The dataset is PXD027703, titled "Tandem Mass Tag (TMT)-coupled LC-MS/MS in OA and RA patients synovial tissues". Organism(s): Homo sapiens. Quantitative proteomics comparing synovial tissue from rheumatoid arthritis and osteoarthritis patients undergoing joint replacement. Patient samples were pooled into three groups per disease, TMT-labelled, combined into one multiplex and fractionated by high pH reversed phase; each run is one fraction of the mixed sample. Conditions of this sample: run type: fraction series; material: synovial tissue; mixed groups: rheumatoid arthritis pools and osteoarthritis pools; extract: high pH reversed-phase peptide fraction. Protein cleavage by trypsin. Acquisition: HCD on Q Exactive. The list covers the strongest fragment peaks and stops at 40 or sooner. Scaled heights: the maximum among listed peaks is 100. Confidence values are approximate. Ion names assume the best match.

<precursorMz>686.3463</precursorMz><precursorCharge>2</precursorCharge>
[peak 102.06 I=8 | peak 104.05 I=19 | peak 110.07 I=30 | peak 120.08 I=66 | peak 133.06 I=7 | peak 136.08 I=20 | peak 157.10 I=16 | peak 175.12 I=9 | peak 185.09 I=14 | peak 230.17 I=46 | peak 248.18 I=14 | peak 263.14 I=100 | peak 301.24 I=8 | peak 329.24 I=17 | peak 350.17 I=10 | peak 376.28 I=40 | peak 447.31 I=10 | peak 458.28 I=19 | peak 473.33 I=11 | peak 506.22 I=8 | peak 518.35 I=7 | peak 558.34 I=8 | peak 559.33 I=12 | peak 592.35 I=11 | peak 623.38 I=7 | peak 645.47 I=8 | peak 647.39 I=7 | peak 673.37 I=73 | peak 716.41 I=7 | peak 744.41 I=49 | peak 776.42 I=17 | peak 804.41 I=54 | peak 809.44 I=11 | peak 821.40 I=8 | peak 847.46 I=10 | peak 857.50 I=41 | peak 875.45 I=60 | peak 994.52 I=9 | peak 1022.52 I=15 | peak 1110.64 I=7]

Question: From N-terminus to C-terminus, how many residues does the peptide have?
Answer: It has 10 residues.

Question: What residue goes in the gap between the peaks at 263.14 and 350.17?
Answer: It works out to 87.03, which fits serine (S) (residue mass 87.03).

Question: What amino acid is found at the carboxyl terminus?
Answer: Phenylalanine (F).

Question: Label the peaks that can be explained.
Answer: imm(E) = 102.06 | imm(M) = 104.05 | imm(F) = 120.08 | int(SP-CO) = 157.10 | int(SP) = 185.09 | cleaved tag = 230.17 | y2 = 263.14 | a1 = 301.24 | b1 = 329.24 | y3 = 350.17 | b2 = 458.28 | b3 = 559.33 | b4 = 673.37 | a5 = 776.42 | b5 = 804.41 | a6 = 847.46 | b6 = 875.45 | a7 = 994.52 | b7 = 1022.52

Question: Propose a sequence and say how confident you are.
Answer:
* [TMT6plex]-VETNMAFSPF, 99%

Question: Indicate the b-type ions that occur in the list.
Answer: b1, b2, b3, b4, b5, b6 and b7.